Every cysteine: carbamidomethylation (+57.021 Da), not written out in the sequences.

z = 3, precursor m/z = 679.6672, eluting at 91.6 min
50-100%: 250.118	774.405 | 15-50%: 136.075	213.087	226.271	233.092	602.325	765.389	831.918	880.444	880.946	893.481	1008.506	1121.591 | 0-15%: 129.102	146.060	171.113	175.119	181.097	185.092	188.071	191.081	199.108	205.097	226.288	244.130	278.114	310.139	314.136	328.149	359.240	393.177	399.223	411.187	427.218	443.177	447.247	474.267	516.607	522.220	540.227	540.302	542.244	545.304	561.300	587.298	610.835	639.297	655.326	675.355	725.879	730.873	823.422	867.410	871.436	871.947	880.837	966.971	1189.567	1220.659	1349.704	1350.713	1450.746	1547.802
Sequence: NYPDPTEVLDKYGADALR (confident, 99%)
PTMs: none
Chemical formula: C90H137N23O31
Precursor mass error: -2.6 ppm
Bonds covered: 15 of 17
Protein match: isoleucine--tRNA ligase (CHLRE_16g651750v5, A8J9F3)
Residues: 631-648
Precursor neutral mass: 2035.980 Da
Fragment ions: {"imm. Y": 136.075, "internal PT-CO": 171.113, "y1": 175.119, "internal PT-H2O": 181.097, "internal PD-CO": 185.092, "internal PT": 199.108, "internal PD": 213.087, "internal DK": 244.130, "a2": 250.118, "b2": 278.114, "internal PDP": 310.139, "internal DPT": 314.136, "internal PTE": 328.149, "y3": 359.240, "internal PDPT": 411.187, "internal PTEV": 427.218, "internal DPTE": 443.177, "y8++": 447.247, "y4": 474.267, "internal PDPTE": 540.227, "internal PTEVL": 540.302, "y5": 545.304, "y10++": 561.300, "y16+++": 587.298, "y6": 602.325, "y11++": 610.835, "internal PDPTEV": 639.297, "internal PTEVLD": 655.326, "y12++": 675.355, "y13++": 725.879, "y7": 765.389, "y14++": 774.405, "y15++": 831.918, "y16-H2O++": 871.436, "y16++": 880.444, "y16++ isotope": 880.946, "y8": 893.481, "y9": 1008.506, "y10": 1121.591, "y11": 1220.659, "y12": 1349.704, "y12 isotope": 1350.713, "y13": 1450.746, "y14": 1547.802}

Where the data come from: Species listed for the study: Synechocystis sp. PCC 6803 and Chlamydomonas reinhardtii. Recorded for this sample: extract: co-immunoprecipitation eluate, in-gel trypsin digest. Enzyme used for proteolysis: trypsin. Fragmented using HCD.